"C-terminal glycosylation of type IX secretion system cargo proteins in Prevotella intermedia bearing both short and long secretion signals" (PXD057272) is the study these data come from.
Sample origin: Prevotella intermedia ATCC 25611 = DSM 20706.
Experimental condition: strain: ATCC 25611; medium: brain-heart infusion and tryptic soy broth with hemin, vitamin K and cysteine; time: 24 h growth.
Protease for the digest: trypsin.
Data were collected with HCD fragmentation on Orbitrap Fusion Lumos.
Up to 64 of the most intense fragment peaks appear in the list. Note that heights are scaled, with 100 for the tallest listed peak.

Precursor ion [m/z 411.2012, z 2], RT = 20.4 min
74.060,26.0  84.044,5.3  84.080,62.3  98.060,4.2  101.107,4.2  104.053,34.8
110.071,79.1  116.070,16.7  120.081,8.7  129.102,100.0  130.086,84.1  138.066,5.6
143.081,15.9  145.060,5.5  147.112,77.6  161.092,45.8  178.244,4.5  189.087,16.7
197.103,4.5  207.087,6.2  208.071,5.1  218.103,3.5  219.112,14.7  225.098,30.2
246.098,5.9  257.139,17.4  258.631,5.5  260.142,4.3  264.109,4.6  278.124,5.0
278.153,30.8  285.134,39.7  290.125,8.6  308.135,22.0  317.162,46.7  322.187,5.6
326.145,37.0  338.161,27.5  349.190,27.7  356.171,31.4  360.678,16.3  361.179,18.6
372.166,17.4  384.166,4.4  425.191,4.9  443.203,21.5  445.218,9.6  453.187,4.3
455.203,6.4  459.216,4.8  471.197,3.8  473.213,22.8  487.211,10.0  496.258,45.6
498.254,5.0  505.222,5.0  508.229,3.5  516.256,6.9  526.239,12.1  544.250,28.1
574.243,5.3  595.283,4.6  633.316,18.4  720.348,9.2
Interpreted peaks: 129.102 y1-18, 130.086 y1-17, 110.071 H immonium, 147.112 y1, 84.080 K-17 immonium, 317.162 y5(2+), 161.092 a2, 496.258 y4, 285.134 internal HF, 326.145 b3, 104.053 M immonium, 356.171 internal HFA, 278.153 y2, 225.098 internal SH, 544.250 b5, 349.190 y3, 74.060 a1, 473.213 b4, 308.135 b3-18, 443.203 internal SHFA, 633.316 y5, 372.166 internal SHF, 257.139 internal HF-28, 189.087 b2, 360.678 y6(2+), 219.112 internal FA, 526.239 b5-18, 487.211 internal HFAM, 445.218 a4, 720.348 y6, 120.081 F immonium, 516.256 a5, 455.203 b4-18, 207.087 internal SH-18, 197.103 internal SH-28, 260.142 y2-18, 101.107 K immonium
Top candidate: TSHFAMK
Probability correct: 0.99
Modifications: none
Chemical formula: C36H56N10O10S
Theoretical neutral mass: 820.3902 Da
Error: -2.8 ppm
Explained intensity: 85%
Cleavages seen: 6 of 6
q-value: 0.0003
Precursor neutral mass: 820.388 Da
Order not shown by the fragments: none